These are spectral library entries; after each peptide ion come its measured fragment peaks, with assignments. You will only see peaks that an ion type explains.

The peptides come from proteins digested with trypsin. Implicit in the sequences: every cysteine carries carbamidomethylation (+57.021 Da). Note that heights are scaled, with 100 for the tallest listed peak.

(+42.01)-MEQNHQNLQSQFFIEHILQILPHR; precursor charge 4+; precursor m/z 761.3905
216.098/10.6% [QS internal] 235.121/2.0% [PH internal] 242.151/2.5% [LQ internal] 409.231/100.0% [y3] 519.230/10.9% [b8^2]
522.319/33.9% [y4] 635.397/6.8% [y5] 758.447/5.5% [y12^2] 763.460/24.5% [y6] 810.322/8.7% [b6]
831.980/3.7% [y13^2] 876.544/60.1% [y7] 924.368/72.0% [b7] 939.531/29.6% [y15^2] 989.625/21.9% [y8]
995.036/5.7% [y16-17^2] 1037.449/34.2% [b8] 1126.680/13.0% [y9] 1165.513/16.7% [b9] 1255.736/20.5% [y10]
Probability: 0.99

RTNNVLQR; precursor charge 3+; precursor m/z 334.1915
175.119/21.0% [y1] 258.155/11.2% [b2] 286.148/19.3% [y2-17] 303.176/100.0% [y2] 344.202/5.0% [a3]
372.198/85.9% [b3] 399.234/7.4% [y3-17] 416.261/4.5% [y3] 469.214/4.6% [b4-17] 486.241/17.4% [b4]
515.328/20.2% [y4] 557.312/21.7% [a5] 568.284/26.8% [b5-17] 585.308/50.0% [b5] 681.368/3.9% [b6-17]
Probability: 0.99